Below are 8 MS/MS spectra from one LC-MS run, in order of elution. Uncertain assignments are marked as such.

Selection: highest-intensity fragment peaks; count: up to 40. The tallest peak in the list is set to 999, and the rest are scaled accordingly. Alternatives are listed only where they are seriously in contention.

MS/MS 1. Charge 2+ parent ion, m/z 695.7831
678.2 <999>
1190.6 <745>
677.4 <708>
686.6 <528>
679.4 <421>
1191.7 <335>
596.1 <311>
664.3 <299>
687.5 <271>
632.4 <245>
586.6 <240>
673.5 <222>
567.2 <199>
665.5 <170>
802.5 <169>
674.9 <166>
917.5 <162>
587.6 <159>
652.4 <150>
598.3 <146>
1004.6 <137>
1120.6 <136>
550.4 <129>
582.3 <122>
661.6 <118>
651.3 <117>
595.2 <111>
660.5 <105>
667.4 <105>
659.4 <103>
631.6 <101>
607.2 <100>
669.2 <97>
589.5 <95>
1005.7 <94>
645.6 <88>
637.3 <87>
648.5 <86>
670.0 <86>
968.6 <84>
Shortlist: {"TVADSDESYM[Oxidation]EK": 0.99}
Mods: oxidation on M10
Molecular formula: C56H87N13O26S
Theoretical neutral mass: 1389.5606 Da
Annotated peaks: {"589.5": "b6+", "596.1": "y10++", "645.6": "y11++", "673.5": "y5+", "686.6": "precursor-H2O++", "802.5": "y6+", "917.5": "y7+", "968.6": "b9+", "1004.6": "y8+", "1005.7": "y8+ iso1", "1190.6": "y10+", "1191.7": "y10+ iso1"}

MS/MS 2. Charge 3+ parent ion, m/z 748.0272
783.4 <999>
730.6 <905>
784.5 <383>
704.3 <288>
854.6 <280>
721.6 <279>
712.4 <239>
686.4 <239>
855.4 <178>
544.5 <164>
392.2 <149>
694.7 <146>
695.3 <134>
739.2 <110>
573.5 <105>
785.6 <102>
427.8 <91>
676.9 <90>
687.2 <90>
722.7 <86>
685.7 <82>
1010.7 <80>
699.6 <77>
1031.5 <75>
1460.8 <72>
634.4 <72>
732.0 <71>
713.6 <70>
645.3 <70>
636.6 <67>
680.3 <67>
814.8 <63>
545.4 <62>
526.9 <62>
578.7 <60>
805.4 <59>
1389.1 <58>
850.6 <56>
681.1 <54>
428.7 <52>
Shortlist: {"GKGAEGGGSSSGNVSGVAPAAPAGGSR": 0.90}
Mods: none
Molecular formula: C89H148N32O36
Theoretical neutral mass: 2241.0734 Da
Annotated peaks: {"392.2": "y9++", "427.8": "y10++", "544.5": "y6+", "545.4": "y6+ iso1", "573.5": "b14++", "636.6": "b16-H2O++", "645.3": "b16++", "694.7": "b17++", "721.6": "b18-H2O++", "730.6": "b18++", "783.4": "y9+", "784.5": "y9+ iso1", "854.6": "y10+", "1010.7": "y12+"}

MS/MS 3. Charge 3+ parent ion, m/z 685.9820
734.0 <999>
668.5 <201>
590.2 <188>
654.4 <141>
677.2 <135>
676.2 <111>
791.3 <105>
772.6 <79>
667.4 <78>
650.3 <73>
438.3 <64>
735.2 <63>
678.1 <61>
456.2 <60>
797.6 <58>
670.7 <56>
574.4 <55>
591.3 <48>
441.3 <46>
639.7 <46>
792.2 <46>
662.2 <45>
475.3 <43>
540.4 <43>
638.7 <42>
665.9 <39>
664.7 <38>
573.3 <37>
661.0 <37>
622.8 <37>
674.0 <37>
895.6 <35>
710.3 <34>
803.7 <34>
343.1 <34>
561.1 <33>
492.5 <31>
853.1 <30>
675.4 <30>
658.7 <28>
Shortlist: {"GSAQMDPPQM[Oxidation]GPAPTEAVQK": 0.90}
Mods: oxidation on M10
Molecular formula: C85H138N24O31S2
Theoretical neutral mass: 2054.9401 Da
Annotated peaks: {"475.3": "b5+", "574.4": "y5+", "590.2": "b6+", "591.3": "b6+ iso1", "675.4": "y6+", "676.2": "y13-H2O++", "677.2": "y13-NH3++", "734.0": "y14++", "772.6": "y7+", "791.3": "y15++"}

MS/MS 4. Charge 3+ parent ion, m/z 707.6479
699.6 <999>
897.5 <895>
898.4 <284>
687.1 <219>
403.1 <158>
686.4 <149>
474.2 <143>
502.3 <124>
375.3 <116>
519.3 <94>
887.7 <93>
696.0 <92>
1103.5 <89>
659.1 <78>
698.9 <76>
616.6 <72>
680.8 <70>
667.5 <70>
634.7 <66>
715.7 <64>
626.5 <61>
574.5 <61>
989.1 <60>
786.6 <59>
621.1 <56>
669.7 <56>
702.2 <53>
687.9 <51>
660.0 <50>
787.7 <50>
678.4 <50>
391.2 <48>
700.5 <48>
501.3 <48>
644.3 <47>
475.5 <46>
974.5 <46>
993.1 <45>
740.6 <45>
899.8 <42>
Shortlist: {"[Acetyl]-SDQDHSM[Oxidation]DEMTAVVKIEK": 0.75, "[Acetyl]-SDQDHSMDEM[Oxidation]TAVVKIEK": 0.15}
Annotated peaks (first sequence): {"574.5": "y10++", "616.6": "y5+", "715.7": "y6+", "786.6": "y7+", "887.7": "y8+", "974.5": "b8+", "1103.5": "b9+"}

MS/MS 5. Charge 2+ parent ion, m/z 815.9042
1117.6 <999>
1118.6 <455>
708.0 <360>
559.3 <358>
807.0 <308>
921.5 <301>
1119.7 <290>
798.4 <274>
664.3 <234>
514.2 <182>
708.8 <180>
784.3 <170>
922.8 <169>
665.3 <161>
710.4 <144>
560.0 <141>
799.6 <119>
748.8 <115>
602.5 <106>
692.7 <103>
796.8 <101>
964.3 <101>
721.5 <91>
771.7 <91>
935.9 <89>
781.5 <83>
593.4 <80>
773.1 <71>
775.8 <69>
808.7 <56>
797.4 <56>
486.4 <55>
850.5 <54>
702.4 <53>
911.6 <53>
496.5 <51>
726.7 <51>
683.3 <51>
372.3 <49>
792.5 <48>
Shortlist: {"SESPIPVAEQGTLM[Oxidation]R": 0.99}
Mods: oxidation on M14
Molecular formula: C68H115N19O25S
Theoretical neutral mass: 1629.8032 Da
Annotated peaks: {"514.2": "b5+", "559.3": "y10++", "664.3": "y12++", "708.0": "y13++", "710.4": "b7+", "721.5": "y6+", "781.5": "b8+", "807.0": "precursor-H2O++", "850.5": "y7+", "921.5": "y8+", "1117.6": "y10+", "1118.6": "y10+ iso1"}

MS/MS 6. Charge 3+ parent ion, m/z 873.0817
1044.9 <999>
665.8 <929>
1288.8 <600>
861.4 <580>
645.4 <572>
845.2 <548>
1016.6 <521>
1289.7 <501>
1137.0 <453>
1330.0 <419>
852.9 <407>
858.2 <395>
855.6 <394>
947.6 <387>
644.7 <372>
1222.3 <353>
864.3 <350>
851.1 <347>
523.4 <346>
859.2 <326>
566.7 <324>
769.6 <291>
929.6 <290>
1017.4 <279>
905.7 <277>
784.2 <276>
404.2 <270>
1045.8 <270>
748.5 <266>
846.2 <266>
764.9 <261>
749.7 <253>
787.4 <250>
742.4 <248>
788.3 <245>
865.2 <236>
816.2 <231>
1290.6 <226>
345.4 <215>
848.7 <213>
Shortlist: {"LM[Oxidation]ETSM[Oxidation]GFSSNAPTSPVVYQLPTK": 0.90}
Mods: oxidation on M2 and oxidation on M6
Molecular formula: C114H181N27O39S2
Theoretical neutral mass: 2616.2451 Da
Annotated peaks: {"345.4": "y3+", "566.7": "y10++", "644.7": "b12++", "665.8": "y12++", "787.4": "b15++", "845.2": "y16++", "848.7": "y7+", "929.6": "b8+", "1016.6": "b9+ or b19++", "1044.9": "y9+", "1045.8": "y9+ iso1", "1288.8": "b12+", "1289.7": "b12+ iso1", "1330.0": "y12+"}

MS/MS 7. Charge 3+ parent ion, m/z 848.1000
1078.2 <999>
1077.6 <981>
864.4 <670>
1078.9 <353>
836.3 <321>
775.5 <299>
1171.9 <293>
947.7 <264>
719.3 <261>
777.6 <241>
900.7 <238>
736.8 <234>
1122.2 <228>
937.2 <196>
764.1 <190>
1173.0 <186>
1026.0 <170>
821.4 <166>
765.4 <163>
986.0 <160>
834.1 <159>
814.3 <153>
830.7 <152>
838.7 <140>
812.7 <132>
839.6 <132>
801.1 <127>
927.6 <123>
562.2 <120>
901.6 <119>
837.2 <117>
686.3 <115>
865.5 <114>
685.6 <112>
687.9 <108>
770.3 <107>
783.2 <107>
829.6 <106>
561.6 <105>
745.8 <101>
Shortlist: {"ISTSPSVALSKPYM[Oxidation]TVSSEFPAAR": 0.90}
Mods: oxidation on M14
Molecular formula: C112H180N28O37S
Theoretical neutral mass: 2541.2785 Da
Annotated peaks: {"687.9": "y12++", "736.8": "y13++", "777.6": "y7+", "864.4": "y8+", "865.5": "y8+ iso1", "900.7": "y16++", "1077.6": "y20++", "1171.9": "y22++"}

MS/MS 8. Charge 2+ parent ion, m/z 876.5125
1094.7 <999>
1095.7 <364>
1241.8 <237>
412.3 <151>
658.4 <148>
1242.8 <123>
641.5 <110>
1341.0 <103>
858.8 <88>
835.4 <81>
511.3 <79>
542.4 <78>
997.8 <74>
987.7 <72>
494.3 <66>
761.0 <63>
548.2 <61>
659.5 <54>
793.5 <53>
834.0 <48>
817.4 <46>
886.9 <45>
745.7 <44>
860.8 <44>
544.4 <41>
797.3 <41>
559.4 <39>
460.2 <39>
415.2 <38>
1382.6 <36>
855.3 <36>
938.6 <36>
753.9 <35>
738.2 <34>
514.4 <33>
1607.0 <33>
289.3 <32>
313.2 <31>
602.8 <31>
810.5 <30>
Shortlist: {"NVVVVFPPGEMPIILK": 0.90}
Mods: none
Molecular formula: C84H138N18O20S
Theoretical neutral mass: 1751.0055 Da
Annotated peaks: {"313.2": "b3+", "412.3": "b4+", "494.3": "b5-NH3+", "511.3": "b5+", "548.2": "y10++", "641.5": "b6-NH3+", "658.4": "b6+", "659.5": "b6+ iso1", "761.0": "y14-H2O++", "1094.7": "y10+", "1095.7": "y10+ iso1", "1241.8": "y11+", "1242.8": "y11+ iso1", "1341.0": "y12+"}

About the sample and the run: Sample: Homo sapiens. Peptides were produced with trypsin as the protease. Instrument used: LTQ Orbitrap Velos. Fragmentation used: CID. Fragments were measured at unit resolution, so match them within 0.5 m/z.